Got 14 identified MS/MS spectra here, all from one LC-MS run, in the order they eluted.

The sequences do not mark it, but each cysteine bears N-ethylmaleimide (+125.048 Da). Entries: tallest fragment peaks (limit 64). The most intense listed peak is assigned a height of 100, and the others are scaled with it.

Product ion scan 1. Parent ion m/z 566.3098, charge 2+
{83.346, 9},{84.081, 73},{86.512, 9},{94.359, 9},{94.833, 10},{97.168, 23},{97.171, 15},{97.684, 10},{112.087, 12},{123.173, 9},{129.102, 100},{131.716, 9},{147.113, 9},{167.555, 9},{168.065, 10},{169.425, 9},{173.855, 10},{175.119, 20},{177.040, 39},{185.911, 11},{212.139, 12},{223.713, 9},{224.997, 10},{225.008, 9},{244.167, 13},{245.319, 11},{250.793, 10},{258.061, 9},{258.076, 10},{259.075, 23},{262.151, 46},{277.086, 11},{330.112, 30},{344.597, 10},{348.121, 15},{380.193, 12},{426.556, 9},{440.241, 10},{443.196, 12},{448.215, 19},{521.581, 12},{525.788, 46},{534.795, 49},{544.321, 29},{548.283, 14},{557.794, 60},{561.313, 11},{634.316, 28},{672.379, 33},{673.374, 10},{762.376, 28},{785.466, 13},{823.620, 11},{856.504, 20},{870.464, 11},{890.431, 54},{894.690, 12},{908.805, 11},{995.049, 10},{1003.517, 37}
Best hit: KLQQSVGESR
Confidence: 99%
Lower-ranked matches: none found
Share of listed intensity explained: 32%; Backbone bonds with an ion: 7 of 9; Taxon: Drosophila melanogaster
Labelled peaks:
  84.081 immonium K-NH3
  557.794 parent-NH3 2+
  890.431 y(8)
  262.151 y(2)
  1003.517 y(9)
  762.376 y(7)
  634.316 y(6)
  175.119 y(1)
  448.215 y(4)
  112.087 immonium R-NH3
  870.464 b(8)
Probable second peptide in the scan: EM(+15.99)ALQSGRPK, 2+, precursor 566.79. Ions: y(1) 147.113, y(2) 244.167, b(2) 277.086, b(3) 348.121, y(5) 544.321, y(6) 672.379, y(7) 785.466, y(8) 856.504

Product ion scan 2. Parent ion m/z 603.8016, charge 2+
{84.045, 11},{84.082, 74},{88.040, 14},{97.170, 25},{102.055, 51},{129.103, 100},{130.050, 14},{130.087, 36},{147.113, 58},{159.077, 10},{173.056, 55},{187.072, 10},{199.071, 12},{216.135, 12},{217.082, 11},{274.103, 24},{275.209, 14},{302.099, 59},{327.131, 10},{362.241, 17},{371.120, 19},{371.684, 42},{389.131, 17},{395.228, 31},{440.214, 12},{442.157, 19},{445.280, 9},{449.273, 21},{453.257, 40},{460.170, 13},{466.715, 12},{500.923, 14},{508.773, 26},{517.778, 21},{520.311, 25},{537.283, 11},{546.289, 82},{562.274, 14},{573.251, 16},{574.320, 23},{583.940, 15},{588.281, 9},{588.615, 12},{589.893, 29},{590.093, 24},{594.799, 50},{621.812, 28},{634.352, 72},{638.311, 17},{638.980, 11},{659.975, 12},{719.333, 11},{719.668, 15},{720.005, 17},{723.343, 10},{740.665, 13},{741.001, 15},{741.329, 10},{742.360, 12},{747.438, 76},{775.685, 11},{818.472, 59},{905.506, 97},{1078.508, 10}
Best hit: DGESALNASSKK
Confidence: 99%
Lower-ranked matches: none found
Share of listed intensity explained: 72%; Backbone bonds with an ion: 11 of 11; Taxon: Drosophila melanogaster
Labelled peaks:
  129.103 y(1)-H2O
  905.506 y(9)
  546.289 y(11) 2+
  747.438 y(7)
  84.082 immonium K-NH3
  634.352 y(6)
  302.099 b(3)
  818.472 y(8)
  147.113 y(1)
  173.056 b(2)
  102.055 immonium E
  594.799 parent-H2O 2+
  453.257 y(9) 2+
  130.087 y(1)-NH3
  508.773 y(10)-H2O 2+
  520.311 y(5)
  274.103 a(3)
  449.273 y(4)
  517.778 y(10) 2+
  442.157 b(5)-H2O
  371.120 b(4)-H2O
  389.131 b(4)
  362.241 y(3)
  573.251 b(6)
  275.209 y(2)
  88.040 a(1)
  460.170 b(5)
  199.071 int(ES-H2O)
  216.135 int(SK)
  217.082 int(ES)
  537.283 y(11)-H2O 2+
  84.045 immonium E-H2O
  187.072 int(GE)
  159.077 int(SA)

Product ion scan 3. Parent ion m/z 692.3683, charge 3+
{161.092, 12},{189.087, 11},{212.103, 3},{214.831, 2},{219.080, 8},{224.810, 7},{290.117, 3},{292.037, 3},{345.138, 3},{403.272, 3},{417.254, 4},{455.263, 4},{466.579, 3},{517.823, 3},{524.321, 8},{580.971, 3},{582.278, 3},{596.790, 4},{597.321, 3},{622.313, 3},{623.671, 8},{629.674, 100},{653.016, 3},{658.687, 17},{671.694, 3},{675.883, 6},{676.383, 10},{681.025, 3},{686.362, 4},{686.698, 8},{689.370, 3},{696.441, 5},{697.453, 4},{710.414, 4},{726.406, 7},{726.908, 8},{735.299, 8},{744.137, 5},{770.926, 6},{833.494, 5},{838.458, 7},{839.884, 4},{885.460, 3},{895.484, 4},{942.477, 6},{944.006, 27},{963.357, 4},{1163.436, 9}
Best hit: TSPNEQQKDTLHLKPNPK
Confidence: 90%
Lower-ranked matches: none found
Share of listed intensity explained: 58%; Backbone bonds with an ion: 8 of 17; Taxon: Drosophila melanogaster
Labelled peaks:
  629.674 y(16) 3+
  944.006 y(16) 2+
  658.687 y(17) 3+
  161.092 a(2)
  189.087 b(2)
  524.321 y(9) 2+
  686.698 parent-NH3 3+
  838.458 y(14) 2+
  833.494 y(7)
  696.441 y(6)
  455.263 y(4)
  417.254 y(7) 2+
  686.362 parent-H2O 3+
  895.484 y(15) 2+
  597.321 y(15) 3+

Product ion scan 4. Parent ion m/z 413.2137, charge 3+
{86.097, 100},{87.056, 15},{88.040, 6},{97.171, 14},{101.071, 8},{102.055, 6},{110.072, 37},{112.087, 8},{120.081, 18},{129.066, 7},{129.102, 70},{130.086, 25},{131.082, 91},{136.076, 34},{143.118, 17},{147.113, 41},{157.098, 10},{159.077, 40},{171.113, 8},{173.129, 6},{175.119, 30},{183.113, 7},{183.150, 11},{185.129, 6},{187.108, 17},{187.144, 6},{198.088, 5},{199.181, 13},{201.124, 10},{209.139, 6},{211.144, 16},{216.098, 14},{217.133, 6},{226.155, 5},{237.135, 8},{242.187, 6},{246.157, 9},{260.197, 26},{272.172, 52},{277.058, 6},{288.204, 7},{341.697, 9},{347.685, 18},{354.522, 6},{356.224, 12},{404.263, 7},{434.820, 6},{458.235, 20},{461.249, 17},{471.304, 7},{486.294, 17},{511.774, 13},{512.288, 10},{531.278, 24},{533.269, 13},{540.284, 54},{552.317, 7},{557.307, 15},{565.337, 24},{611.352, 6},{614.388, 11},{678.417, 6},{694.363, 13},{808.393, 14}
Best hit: SAGTGGLHVGEPR
Confidence: 99%
Lower-ranked matches: none found
Share of listed intensity explained: 60%; Backbone bonds with an ion: 8 of 12; Taxon: Drosophila melanogaster
Labelled peaks:
  86.097 immonium L/I
  131.082 a(2)
  129.102 int(VG-CO)
  540.284 y(11) 2+
  272.172 y(2)
  159.077 b(2)
  110.072 immonium H
  175.119 y(1)
  531.278 y(11)-H2O 2+
  458.235 y(4)
  347.685 y(6) 2+
  143.118 int(GL-CO)
  461.249 y(9) 2+
  557.307 y(5)
  216.098 b(3)
  694.363 y(6)
  511.774 y(10) 2+
  157.098 int(VG)
  101.071 int(AG-CO)
  171.113 int(GL)
  112.087 immonium R-NH3
  237.135 int(HV)
  129.066 int(AG)
  209.139 int(HV-CO)
  102.055 immonium E
  198.088 b(3)-H2O

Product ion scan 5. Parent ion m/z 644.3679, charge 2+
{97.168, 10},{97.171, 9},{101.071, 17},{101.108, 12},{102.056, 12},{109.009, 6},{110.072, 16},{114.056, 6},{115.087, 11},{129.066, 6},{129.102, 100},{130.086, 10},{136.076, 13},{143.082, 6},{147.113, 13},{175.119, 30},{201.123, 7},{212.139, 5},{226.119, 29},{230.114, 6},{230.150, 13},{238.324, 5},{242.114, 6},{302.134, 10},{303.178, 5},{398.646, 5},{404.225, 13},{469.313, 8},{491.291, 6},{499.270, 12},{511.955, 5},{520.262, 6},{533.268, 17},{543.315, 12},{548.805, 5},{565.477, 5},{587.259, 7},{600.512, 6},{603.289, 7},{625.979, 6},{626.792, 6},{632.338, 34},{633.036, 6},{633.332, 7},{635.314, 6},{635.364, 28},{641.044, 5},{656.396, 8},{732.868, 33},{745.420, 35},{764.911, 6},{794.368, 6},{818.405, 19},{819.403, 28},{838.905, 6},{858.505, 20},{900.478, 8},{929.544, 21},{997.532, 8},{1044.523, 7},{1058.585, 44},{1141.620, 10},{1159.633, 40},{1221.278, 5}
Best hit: KTEALLVETQR
Confidence: 99%
Lower-ranked matches: none found
Share of listed intensity explained: 44%; Backbone bonds with an ion: 10 of 10; Taxon: Drosophila melanogaster
Labelled peaks:
  1058.585 y(9)
  1159.633 y(10)
  745.420 y(6)
  632.338 y(5)
  175.119 y(1)
  635.364 parent-H2O 2+
  929.544 y(8)
  858.505 y(7)
  533.268 y(4)
  101.071 immonium Q
  404.225 y(3)
  230.150 b(2)
  101.108 a(1)
  102.056 immonium E
  543.315 b(5)
  1141.620 y(10)-H2O
  302.134 int(TEA)
  656.396 b(6)
  230.114 int(TQ)
  212.139 b(2)-H2O
  303.178 y(2)

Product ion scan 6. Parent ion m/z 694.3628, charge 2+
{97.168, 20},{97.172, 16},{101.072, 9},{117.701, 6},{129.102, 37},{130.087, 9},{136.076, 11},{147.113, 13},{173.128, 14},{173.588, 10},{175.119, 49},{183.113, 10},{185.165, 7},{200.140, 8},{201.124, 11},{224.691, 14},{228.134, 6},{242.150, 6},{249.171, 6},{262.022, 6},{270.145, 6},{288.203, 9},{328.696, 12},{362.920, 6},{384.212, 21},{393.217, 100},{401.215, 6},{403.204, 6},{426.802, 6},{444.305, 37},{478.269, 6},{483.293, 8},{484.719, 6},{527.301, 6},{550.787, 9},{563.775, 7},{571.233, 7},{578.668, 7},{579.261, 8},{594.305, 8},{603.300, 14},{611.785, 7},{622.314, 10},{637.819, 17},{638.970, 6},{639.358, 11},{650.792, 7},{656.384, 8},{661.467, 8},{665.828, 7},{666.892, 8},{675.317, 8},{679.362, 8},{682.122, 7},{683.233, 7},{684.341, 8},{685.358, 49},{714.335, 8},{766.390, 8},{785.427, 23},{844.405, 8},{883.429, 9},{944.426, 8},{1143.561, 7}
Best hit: LSSSLDEPDRLR
Confidence: 99%
Lower-ranked matches: none found
Share of listed intensity explained: 52%; Backbone bonds with an ion: 8 of 11; Taxon: Drosophila melanogaster
Labelled peaks:
  393.217 y(6) 2+
  685.358 parent-H2O 2+
  175.119 y(1)
  444.305 y(3)
  785.427 y(6)
  384.212 y(6)-H2O 2+
  637.819 y(11) 2+
  173.128 a(2)
  603.300 b(6)
  639.358 y(5)-NH3
  201.124 b(2)
  183.113 b(2)-H2O
  288.203 y(2)
  883.429 y(7)-NH3
  550.787 y(9) 2+
  594.305 y(10) 2+
  714.335 b(7)-H2O
  944.426 b(9)
  656.384 y(5)
  270.145 b(3)-H2O

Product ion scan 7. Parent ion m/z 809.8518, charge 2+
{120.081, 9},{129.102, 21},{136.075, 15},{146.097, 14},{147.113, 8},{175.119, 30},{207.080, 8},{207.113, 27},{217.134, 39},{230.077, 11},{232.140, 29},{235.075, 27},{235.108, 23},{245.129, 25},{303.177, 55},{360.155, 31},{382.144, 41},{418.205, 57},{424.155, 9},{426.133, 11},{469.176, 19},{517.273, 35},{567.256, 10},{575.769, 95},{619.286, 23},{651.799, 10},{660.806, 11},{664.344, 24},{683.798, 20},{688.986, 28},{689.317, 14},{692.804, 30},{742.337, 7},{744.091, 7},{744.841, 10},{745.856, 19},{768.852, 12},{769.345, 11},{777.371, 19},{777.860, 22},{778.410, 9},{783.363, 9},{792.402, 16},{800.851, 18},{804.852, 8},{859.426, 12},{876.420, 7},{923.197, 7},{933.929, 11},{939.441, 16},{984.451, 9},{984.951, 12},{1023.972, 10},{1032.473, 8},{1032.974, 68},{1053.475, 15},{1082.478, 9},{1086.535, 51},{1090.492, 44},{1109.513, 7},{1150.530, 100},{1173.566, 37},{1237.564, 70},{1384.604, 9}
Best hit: AYM(+15.99)SPNM(+15.99)QFVDAGR
Confidence: 99%
Lower-ranked matches: none found
Share of listed intensity explained: 62%; Backbone bonds with an ion: 12 of 13; Taxon: Drosophila melanogaster
Labelled peaks:
  1150.530 y(10)
  575.769 y(10) 2+
  1237.564 y(11)
  418.205 y(4)
  303.177 y(3)
  1086.535 y(10)-CH4SO
  382.144 b(3)
  1173.566 y(11)-CH4SO
  517.273 y(5)
  175.119 y(1)
  692.804 y(12) 2+
  232.140 y(2)
  207.113 a(2)
  235.075 int(M(+15.99)S)
  664.344 y(6)
  619.286 y(11) 2+
  235.108 b(2)
  683.798 y(12)-H2O 2+
  469.176 b(4)
  800.851 parent-H2O 2+
  939.441 y(8)
  792.402 y(7)
  1053.475 y(9)
  136.075 immonium Y
  660.806 y(12)-CH4SO 2+
  567.256 y(10)-NH3 2+
  1384.604 y(12)
  120.081 immonium F
  207.080 int(M(+15.99)S-CO)

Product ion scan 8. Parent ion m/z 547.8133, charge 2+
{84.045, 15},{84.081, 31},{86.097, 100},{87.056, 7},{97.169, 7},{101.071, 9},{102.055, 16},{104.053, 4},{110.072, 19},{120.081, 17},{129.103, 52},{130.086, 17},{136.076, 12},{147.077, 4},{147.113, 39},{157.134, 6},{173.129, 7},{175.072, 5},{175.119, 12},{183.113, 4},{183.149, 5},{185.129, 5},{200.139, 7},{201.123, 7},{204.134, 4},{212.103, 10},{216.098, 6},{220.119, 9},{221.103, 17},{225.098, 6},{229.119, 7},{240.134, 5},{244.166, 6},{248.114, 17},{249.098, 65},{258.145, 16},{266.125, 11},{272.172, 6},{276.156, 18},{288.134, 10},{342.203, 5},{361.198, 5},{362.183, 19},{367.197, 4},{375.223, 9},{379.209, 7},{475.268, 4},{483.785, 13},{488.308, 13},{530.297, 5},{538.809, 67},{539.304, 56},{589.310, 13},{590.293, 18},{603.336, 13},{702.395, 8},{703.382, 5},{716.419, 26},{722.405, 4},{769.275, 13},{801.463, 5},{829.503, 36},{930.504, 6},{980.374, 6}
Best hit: QHIIDIVEK
Confidence: 99%
Lower-ranked matches: none found
Share of listed intensity explained: 78%; Backbone bonds with an ion: 8 of 8; Taxon: Drosophila melanogaster
Labelled peaks:
  86.097 immonium L/I
  538.809 parent-H2O 2+
  249.098 b(2)-NH3
  539.304 parent-NH3 2+
  129.103 y(1)-H2O
  147.113 y(1)
  829.503 y(7)
  84.081 immonium K-NH3
  716.419 y(6)
  362.183 b(3)-NH3
  110.072 immonium H
  276.156 y(2)
  590.293 b(5)-NH3
  248.114 b(2)-H2O
  130.086 y(1)-NH3
  102.055 immonium E
  258.145 y(2)-H2O
  84.045 immonium E-H2O
  603.336 y(5)
  483.785 y(8) 2+
  589.310 b(5)-H2O
  488.308 y(4)
  266.125 b(2)
  375.223 y(3)
  101.071 a(1)
  702.395 b(6)-H2O
  201.123 int(ID-CO)
  379.209 b(3)
  229.119 int(ID)
  930.504 b(8)-H2O
  703.382 b(6)-NH3
  801.463 b(7)-H2O
  342.203 int(IID)
  361.198 b(3)-H2O
  475.268 b(4)-NH3

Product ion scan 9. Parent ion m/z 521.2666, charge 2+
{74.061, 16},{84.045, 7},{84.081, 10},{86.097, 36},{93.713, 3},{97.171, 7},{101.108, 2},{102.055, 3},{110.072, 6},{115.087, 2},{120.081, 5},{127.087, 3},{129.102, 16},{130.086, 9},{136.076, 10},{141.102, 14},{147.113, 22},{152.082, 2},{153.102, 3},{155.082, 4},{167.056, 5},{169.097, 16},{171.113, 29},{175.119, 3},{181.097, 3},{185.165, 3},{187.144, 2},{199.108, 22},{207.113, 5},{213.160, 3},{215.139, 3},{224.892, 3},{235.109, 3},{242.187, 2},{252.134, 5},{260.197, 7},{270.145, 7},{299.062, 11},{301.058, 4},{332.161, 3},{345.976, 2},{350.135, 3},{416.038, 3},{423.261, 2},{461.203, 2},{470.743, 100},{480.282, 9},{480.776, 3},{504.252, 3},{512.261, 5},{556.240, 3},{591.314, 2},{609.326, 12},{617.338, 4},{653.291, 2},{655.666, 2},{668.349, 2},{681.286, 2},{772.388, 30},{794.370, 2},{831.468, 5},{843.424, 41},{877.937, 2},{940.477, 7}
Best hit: TPAYEGYLK
Confidence: 99%
Lower-ranked matches: none found
Share of listed intensity explained: 81%; Backbone bonds with an ion: 8 of 8; Taxon: Drosophila melanogaster
Labelled peaks:
  470.743 y(8) 2+
  843.424 y(7)
  86.097 immonium L/I
  772.388 y(6)
  171.113 a(2)
  147.113 y(1)
  199.108 b(2)
  74.061 a(1)
  129.102 y(1)-H2O
  169.097 int(PA)
  141.102 int(PA-CO)
  609.326 y(5)
  136.076 immonium Y
  84.081 immonium K-NH3
  130.086 y(1)-NH3
  480.282 y(4)
  940.477 y(8)
  270.145 b(3)
  84.045 immonium E-H2O
  260.197 y(2)
  252.134 b(3)-H2O
  512.261 parent-H2O 2+
  207.113 int(AY-CO)
  350.135 int(YEG)
  181.097 b(2)-H2O
  102.055 immonium E
  235.109 int(AY)
  332.161 int(PAY)
  681.286 int(PAYEGY)
  461.203 int(PAYE)
  101.108 immonium K
  423.261 y(3)
  591.314 y(5)-H2O
  242.187 y(2)-H2O

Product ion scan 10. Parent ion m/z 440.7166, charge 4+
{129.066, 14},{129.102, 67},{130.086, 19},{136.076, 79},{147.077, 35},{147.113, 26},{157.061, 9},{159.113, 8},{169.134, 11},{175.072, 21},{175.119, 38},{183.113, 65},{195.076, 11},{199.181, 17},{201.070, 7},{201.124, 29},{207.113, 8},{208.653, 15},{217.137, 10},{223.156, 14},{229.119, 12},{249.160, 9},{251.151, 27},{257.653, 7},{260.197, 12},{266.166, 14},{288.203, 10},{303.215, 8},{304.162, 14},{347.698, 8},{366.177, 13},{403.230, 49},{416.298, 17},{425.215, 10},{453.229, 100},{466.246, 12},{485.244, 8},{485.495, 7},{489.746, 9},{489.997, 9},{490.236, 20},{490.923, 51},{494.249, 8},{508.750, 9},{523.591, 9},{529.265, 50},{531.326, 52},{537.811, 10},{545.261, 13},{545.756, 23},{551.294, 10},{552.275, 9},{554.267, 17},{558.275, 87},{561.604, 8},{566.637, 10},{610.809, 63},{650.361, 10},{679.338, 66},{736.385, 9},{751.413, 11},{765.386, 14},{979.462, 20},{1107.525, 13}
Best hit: SSDLHLQCGYKVER
Confidence: 99%
Lower-ranked matches: none found
Share of listed intensity explained: 66%; Backbone bonds with an ion: 13 of 13
Labelled peaks:
  453.229 y(10) 3+
  558.275 y(13) 3+
  136.076 immonium Y
  679.338 y(10) 2+
  610.809 y(9) 2+
  531.326 y(4)
  490.923 y(11) 3+
  529.265 y(12) 3+
  403.230 y(3)
  175.119 y(1)
  147.077 a(2)
  201.124 int(DL-CO)
  251.151 int(LH)
  545.756 y(8)-NH3 2+
  175.072 b(2)
  979.462 y(7)
  490.236 y(7) 2+
  554.267 y(8) 2+
  266.166 y(4) 2+
  304.162 y(2)
  223.156 int(LH-CO)
  545.261 y(8)-H2O 2+
  1107.525 y(8)
  366.177 int(DLH)
  229.119 int(DL)
  751.413 y(6)
  157.061 b(2)-H2O
  347.698 y(5) 2+
  257.653 y(4)-NH3 2+

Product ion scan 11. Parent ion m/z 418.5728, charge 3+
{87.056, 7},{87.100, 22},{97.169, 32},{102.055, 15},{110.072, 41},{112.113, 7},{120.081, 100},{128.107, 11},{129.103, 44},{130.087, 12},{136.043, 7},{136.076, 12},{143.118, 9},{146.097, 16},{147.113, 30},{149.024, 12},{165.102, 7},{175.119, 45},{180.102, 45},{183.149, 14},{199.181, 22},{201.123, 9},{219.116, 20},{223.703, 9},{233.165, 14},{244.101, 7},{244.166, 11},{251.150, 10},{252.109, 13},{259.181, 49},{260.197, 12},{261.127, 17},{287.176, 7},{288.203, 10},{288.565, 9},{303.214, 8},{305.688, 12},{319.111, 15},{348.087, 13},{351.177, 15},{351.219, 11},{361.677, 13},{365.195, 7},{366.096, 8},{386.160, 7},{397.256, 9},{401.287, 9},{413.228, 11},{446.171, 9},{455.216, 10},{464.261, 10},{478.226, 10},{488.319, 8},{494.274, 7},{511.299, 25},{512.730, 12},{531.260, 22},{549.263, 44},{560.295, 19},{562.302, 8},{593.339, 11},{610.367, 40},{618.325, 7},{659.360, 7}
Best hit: IM(+15.99)VNGIVNHIK
Confidence: 99%
Lower-ranked matches: none found
Share of listed intensity explained: 30%; Backbone bonds with an ion: 7 of 10; Taxon: Drosophila melanogaster
Labelled peaks:
  129.103 y(1)-H2O
  110.072 immonium H
  610.367 y(5)
  147.113 y(1)
  511.299 y(4)
  531.260 b(5)
  261.127 b(2)
  351.177 int(VNH)
  130.087 y(1)-NH3
  260.197 y(2)
  305.688 y(5) 2+
  593.339 y(5)-NH3
  464.261 int(IVNH)
  397.256 y(3)
  562.302 y(10)-NH3 2+
  87.056 immonium N
  494.274 y(4)-NH3
  365.195 int(NHI)

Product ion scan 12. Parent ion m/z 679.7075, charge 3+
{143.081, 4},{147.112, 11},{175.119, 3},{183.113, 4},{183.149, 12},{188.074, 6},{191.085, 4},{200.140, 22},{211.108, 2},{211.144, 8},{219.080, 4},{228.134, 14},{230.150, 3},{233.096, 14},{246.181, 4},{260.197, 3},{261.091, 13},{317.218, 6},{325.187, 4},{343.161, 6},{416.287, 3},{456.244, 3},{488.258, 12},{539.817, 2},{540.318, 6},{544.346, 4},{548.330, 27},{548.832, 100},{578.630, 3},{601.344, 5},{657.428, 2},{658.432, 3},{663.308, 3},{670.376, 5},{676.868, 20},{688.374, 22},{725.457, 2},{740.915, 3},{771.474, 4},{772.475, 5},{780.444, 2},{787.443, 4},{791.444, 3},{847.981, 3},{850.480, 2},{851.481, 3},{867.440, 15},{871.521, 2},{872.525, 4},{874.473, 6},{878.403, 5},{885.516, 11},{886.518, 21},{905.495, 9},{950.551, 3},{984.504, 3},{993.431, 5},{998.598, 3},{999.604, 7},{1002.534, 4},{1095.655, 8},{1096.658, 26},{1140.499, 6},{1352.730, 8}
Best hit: NLDLTKPPGVGASVSIGQQR
Confidence: 99%
Lower-ranked matches: none found
Share of listed intensity explained: 27%; Backbone bonds with an ion: 12 of 19; Taxon: Drosophila melanogaster
Labelled peaks:
  688.374 y(6)
  200.140 a(2)
  676.868 y(14) 2+
  228.134 b(2)
  488.258 y(4)
  905.495 y(18) 2+
  1352.730 y(14)
  874.473 y(8)
  343.161 b(3)
  601.344 y(5)
  787.443 y(7)
  1002.534 y(10)
  175.119 y(1)
  791.444 y(16) 2+
  847.981 y(17) 2+
  456.244 b(4)
  740.915 y(15) 2+
  211.108 b(2)-NH3
Probable second peptide in the scan: MEPLNNLQVAVK, 2+, precursor 678.37. Ions: y(1) 147.112, y(2) 246.181, b(2) 261.091, y(3) 317.218, y(4) 416.287, y(5) 544.346, y(6) 657.428, y(7) 771.474, y(8) 885.516, y(9) 998.598, y(10) 1095.655

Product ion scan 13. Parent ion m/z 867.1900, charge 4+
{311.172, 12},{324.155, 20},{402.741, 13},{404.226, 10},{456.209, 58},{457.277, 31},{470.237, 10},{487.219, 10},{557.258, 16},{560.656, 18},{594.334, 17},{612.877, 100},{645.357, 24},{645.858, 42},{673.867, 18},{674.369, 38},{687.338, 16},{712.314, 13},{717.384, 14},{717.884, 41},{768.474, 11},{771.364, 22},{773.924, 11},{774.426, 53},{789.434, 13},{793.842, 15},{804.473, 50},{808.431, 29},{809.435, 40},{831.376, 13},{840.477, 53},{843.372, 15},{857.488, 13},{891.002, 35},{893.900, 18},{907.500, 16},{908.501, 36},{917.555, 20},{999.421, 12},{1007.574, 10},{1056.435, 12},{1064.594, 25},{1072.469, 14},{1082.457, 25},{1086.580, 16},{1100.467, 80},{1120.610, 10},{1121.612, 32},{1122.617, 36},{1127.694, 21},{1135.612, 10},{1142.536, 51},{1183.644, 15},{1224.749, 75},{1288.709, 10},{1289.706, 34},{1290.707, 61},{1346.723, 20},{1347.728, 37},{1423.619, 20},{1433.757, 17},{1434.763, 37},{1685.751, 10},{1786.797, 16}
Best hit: TRPDSVDCTPPEYVTPGVSDPPILPLHPNVK
Confidence: 99%
Lower-ranked matches: none found
Share of listed intensity explained: 51%; Backbone bonds with an ion: 15 of 30; Taxon: Drosophila melanogaster
Labelled peaks:
  612.877 y(11) 2+
  1100.467 b(9)
  1224.749 y(11)
  456.209 int(PGVSD)
  840.477 y(16) 2+
  804.473 y(7)
  891.002 y(17) 2+
  457.277 y(4)
  1082.457 b(9)-H2O
  771.364 b(7)
  1127.694 y(10)
  1423.619 b(12)
  324.155 int(PPE)
  917.555 y(8)
  893.900 b(15) 2+
  560.656 y(16) 3+
  594.334 y(5)
  1786.797 b(15)
  687.338 int(PPEYVT)
  1086.580 y(20) 2+
  843.372 b(14) 2+
  793.842 b(13) 2+
  1183.644 y(22) 2+
  1072.469 a(9)
  402.741 y(7) 2+
  712.314 b(12) 2+
  789.434 y(22) 3+
  999.421 b(8)
  311.172 int(PNV)
  470.237 b(4)
  487.219 int(PPEY)
  1685.751 b(14)

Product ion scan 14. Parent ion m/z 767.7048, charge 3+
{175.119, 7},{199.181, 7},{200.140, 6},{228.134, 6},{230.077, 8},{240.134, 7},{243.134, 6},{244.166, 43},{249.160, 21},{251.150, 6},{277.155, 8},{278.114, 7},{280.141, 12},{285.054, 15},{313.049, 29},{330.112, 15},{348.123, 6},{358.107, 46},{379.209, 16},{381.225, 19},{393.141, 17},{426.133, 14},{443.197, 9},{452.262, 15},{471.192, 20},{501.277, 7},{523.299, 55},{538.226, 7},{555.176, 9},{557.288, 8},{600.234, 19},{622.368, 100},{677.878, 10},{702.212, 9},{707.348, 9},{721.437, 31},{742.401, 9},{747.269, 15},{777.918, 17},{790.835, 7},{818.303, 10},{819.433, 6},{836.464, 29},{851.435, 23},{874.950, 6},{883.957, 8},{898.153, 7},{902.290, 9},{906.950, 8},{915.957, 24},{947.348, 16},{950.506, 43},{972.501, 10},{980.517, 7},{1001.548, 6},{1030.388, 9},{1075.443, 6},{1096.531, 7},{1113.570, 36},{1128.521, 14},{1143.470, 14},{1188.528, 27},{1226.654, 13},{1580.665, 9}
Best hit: CELEM(+15.99)AEKIYNDVVAAHPK
Confidence: 99%
Lower-ranked matches: none found
Share of listed intensity explained: 79%; Backbone bonds with an ion: 16 of 18; Taxon: Drosophila melanogaster
Labelled peaks:
  622.368 y(6)
  523.299 y(5)
  358.107 b(2)
  950.506 y(9)
  244.166 y(2)
  1113.570 y(10)
  721.437 y(7)
  836.464 y(8)
  1188.528 b(9)
  915.957 y(16) 2+
  851.435 y(15) 2+
  249.160 int(IY-CO)
  471.192 b(3)
  600.234 b(4)
  381.225 y(3)
  777.918 y(14) 2+
  393.141 int(YND)
  379.209 int(VAAH)
  947.348 b(7)
  452.262 y(4)
  747.269 b(5)
  330.112 a(2)
  1226.654 y(11)
  280.141 int(AAH)
  818.303 b(6)
  972.501 y(17) 2+
  677.878 y(12) 2+
  1580.665 b(12)
  443.197 a(3)
  742.401 y(13) 2+
  883.957 y(16)-CH4SO 2+
  906.950 y(16)-H2O 2+
  230.077 int(ND)
  277.155 int(IY)
  557.288 y(10) 2+
  538.226 b(8) 2+
  278.114 int(YN)
  790.835 b(12) 2+
  348.123 int(EM(+15.99)A)
  819.433 y(8)-NH3
  1075.443 b(8)
  243.134 int(EL)

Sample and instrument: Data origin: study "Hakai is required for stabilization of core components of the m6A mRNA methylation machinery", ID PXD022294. The sample originates from Drosophila melanogaster. Sample conditions: strain: S2R+; material: cells; genotype: control knockdown (lacZ dsRNA). Digestion was done with trypsin. Mass spectrometer: Q Exactive Plus. Fragmentation method: HCD.